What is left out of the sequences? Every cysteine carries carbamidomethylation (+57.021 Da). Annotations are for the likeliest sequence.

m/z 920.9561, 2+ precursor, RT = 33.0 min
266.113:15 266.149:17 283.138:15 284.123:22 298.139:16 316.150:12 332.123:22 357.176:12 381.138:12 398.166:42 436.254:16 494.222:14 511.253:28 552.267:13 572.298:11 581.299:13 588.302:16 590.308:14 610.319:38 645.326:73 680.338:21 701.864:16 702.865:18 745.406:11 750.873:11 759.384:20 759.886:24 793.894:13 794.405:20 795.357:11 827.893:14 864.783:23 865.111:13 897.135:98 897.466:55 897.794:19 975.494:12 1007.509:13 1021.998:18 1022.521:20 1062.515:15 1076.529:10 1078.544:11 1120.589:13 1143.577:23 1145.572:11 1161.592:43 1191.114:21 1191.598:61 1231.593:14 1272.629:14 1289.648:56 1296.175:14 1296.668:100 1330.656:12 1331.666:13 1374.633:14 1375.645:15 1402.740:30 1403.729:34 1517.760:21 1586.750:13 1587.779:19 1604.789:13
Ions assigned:
- y(5), 552.267
- y(11), 1231.593
- y(12), 1330.656
- b(3), 283.138
- b(4), 398.166
- b(5), 511.253
- b(6), 610.319
- b(9), 975.494
- b(10), 1062.515
- b(11), 1161.592
- b(11)²⁺, 581.299
- b(12), 1289.648
- b(12)²⁺, 645.326
- b(13), 1402.740
- b(13)²⁺, 701.864
- b(14), 1517.760
- b(14)²⁺, 759.384
- b(15), 1604.789
- b(3)-NH3, 266.113
- b(4)-NH3, 381.138
- b(5)-NH3, 494.222
- b(11)-H2O, 1143.577
- b(11)-H2O²⁺, 572.298
- b(12)-NH3, 1272.629
- b(14)-NH3²⁺, 750.873
- b(15)-NH3, 1587.779
- b(15)-H2O²⁺, 793.894
- internal PAD, 284.123
- internal IDS-H2O, 298.139
- internal IDS, 316.150
- internal QID, 357.176
- b(14)²⁺+i, 759.886
- y(12)+i, 1331.666
Possible peptides:
- NPADLVIDHSVQIDSFA	confident
Modified residues: none | Chemical formula: C81H125N21O28 | Theoretical neutral mass: 1839.9003 Da | Precursor mass error: -1.4 ppm | Intensity explained: 48% | Observed mass: 1839.898 Da | Peptide ends: one end was not made by the enzyme | Order not shown by the fragments: N1-A3, I7-H9, F16-A17

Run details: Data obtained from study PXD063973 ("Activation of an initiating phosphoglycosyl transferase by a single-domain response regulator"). Derived from Myxococcus xanthus DK 1622. Experimental condition: strain: DK1622 background; material: cells. The proteins had been digested by trypsin. Instrument: Orbitrap Exploris 480 (fragmentation by HCD).